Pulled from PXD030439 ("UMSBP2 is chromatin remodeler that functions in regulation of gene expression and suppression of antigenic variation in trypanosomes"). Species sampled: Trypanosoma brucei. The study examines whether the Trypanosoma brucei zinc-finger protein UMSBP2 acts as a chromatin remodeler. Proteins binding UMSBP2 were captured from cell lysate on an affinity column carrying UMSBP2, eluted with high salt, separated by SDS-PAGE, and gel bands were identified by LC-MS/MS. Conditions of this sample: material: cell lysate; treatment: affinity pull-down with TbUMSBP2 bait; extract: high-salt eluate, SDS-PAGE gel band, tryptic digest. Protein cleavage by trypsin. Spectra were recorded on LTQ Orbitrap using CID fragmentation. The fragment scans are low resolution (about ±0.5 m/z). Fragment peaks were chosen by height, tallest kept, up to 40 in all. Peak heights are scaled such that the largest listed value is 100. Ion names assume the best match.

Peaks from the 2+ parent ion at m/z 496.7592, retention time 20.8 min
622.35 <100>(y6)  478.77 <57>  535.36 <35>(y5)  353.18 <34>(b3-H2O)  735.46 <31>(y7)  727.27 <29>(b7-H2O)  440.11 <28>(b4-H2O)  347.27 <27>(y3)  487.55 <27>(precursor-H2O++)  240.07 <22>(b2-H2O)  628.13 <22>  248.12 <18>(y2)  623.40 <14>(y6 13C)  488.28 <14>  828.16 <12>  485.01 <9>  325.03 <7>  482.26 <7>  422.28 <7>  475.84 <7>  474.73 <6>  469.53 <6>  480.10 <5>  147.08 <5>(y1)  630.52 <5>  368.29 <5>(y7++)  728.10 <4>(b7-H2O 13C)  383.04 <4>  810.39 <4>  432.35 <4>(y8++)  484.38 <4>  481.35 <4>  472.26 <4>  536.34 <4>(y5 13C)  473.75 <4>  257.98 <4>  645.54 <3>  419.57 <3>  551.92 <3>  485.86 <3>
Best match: EQISGMVTK (0.99)
Mods: none
Theoretical neutral mass: 991.5008 Da
Error: +3.0 ppm
Measured neutral mass: 991.504 Da
Residues the ladder does not order: G5-M6